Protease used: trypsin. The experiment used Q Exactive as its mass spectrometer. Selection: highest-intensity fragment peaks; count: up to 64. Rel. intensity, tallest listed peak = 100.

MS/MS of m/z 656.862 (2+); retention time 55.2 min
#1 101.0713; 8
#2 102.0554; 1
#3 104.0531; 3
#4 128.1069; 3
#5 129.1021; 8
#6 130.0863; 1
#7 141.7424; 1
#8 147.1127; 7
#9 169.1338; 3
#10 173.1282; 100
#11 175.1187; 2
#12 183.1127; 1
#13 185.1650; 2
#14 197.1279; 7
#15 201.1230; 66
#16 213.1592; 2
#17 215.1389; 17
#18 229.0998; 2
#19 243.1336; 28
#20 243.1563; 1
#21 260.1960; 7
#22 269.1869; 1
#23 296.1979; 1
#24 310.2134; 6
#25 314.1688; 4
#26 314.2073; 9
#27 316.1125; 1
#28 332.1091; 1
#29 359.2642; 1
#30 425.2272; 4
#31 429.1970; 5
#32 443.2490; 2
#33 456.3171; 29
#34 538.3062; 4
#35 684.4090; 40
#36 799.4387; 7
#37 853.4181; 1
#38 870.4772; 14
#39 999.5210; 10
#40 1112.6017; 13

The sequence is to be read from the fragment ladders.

For the precursor at m/z 656.862 in charge state 2+, the neutral mass is 1311.709 Da.

The y series goes from the C-terminus, and its starting value is water plus a proton (19.018):
y1 147.1127: +128.0949 = K
y2 260.1960: +113.0833 = L/I
y3 359.2642: +99.0682 = V
y4 456.3171: +97.0529 = P
y6 684.4090: +228.0919 = a gap (could be D + L/I, or E + V, or M + P, or N + N, in either order)
y7 799.4387: +115.0297 = D
y8 870.4772: +71.0385 = A
y9 999.5210: +129.0438 = E
y10 1112.6017: +113.0807 = L/I
Gap between the last y ion and the whole peptide (MH+): 200.12 = a gap (could be L/I + S, or T + V, in either order)

b fragments, read from the N-terminus, starting with one proton (1.007):
b2 201.1230: +200.1157 = a gap (could be L/I + S, or T + V, in either order)
b3 314.2073: +113.0843 = L/I
b4 443.2490: +129.0417 = E

From these steps alone: {200.1157}LEAD{228.0919}PVLK. L is written for L/I.

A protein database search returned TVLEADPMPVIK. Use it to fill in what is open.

The gap of 200.1157 is TV, calculated 200.116.
The gap of 228.0919 is PM, calculated 228.093.
The peptide's calculated mass is 1311.711 Da.

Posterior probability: 99%
Fragment assignments:
102.06	immonium E
104.05	immonium M
129.10	y1-H2O
130.09	y1-NH3
147.11	y1
169.13	internal PV-CO
173.13	a2
183.11	b2-H2O
185.17	internal VL-CO
197.13	internal PV
201.12	b2
213.16	internal VL
215.14	internal LE-CO
229.10	internal PM
243.13	internal LE
260.20	y2
296.20	b3-H2O
310.21	internal PVI
314.17	internal LEA
314.21	b3
316.11	internal EAD
359.26	y3
429.20	internal LEAD
443.25	b4
456.32	y4
538.31	internal PMPVI
684.41	y6
799.44	y7
870.48	y8
999.52	y9
1112.60	y10